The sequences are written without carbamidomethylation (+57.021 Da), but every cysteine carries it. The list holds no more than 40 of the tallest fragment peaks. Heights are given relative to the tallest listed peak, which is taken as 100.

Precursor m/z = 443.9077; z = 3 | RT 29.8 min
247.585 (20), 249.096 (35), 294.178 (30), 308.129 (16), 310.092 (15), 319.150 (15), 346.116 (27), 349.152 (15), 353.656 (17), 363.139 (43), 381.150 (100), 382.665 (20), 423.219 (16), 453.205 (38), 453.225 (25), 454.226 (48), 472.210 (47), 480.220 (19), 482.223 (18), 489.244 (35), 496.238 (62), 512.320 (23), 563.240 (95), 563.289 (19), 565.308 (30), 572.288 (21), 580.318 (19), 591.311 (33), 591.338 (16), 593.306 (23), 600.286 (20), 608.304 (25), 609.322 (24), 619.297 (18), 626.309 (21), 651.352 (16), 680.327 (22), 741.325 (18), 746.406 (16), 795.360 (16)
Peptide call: LKVDQHLSDFK
Probability correct: 90%
Modified residues: none; Elemental formula: C60H96N16O18; Theoretical neutral mass: 1328.7089 Da; Backbone bonds with an ion: 3 of 10; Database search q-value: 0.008; Protein match: Apolipoprotein A-I-like (LOC116042665, A0A8D0A1Z6); Precursor neutral mass: 1328.701 Da; Order taken from the database: L1-H6, S8-D9, F10-K11
Peak annotations:
294.178 y2
496.238 y4
591.311 y5-H2O
609.322 y5

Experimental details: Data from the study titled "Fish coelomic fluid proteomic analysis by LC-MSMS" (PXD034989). Enzyme used for proteolysis: trypsin. Note that the instrument was timsTOF Pro.